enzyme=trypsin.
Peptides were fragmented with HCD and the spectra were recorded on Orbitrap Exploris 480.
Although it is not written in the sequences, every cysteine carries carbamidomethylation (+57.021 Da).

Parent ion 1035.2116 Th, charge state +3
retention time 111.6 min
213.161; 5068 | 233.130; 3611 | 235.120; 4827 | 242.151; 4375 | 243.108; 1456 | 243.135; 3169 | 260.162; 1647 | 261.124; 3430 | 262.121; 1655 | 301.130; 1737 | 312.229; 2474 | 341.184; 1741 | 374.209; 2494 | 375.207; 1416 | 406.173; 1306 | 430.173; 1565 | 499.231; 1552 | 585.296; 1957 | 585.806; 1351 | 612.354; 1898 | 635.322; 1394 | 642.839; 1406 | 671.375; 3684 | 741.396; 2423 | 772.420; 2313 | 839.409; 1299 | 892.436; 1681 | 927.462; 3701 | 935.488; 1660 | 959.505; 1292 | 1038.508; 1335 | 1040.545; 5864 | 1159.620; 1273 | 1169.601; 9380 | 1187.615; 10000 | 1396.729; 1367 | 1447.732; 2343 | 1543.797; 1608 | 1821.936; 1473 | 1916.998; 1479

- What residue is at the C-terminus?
  Residue: leucine or isoleucine (L/I).

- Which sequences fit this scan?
  VLVYHEGELFPYLFNIPHYTPDKAQL
Reliability: good

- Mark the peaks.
  213.16 = b2, 233.13 = internal-PY-CO, 235.12 = internal-PH, 242.15 = y2-H2O, 243.14 = y2-NH3, 260.16 = y2, 261.12 = internal-PY, 262.12 = internal-FN, 301.13 = internal-YH, 312.23 = b3, 341.18 = internal-PDK, 374.21 = internal-PYL, 375.21 = internal-LFN, 430.17 = internal-YHE, 499.23 = internal-PHYT, 612.35 = b5, 635.32 = internal-PYLFN, 642.84 = b11++, 671.38 = y6, 741.40 = b6, 772.42 = y7, 927.46 = b8, 935.49 = y8, 959.51 = b16-NH3++, 1040.55 = b9, 1159.62 = a10, 1169.60 = y10, 1187.62 = b10, 1396.73 = y12, 1447.73 = b12, 1543.80 = y13, 1821.94 = b15, 1917.00 = y16

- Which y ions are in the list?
  y2, y6, y7, y8, y10, y12, y13 and y16.

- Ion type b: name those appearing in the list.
  b2, b3, b5, b6, b8, b9, b10, b11, b12 and b15.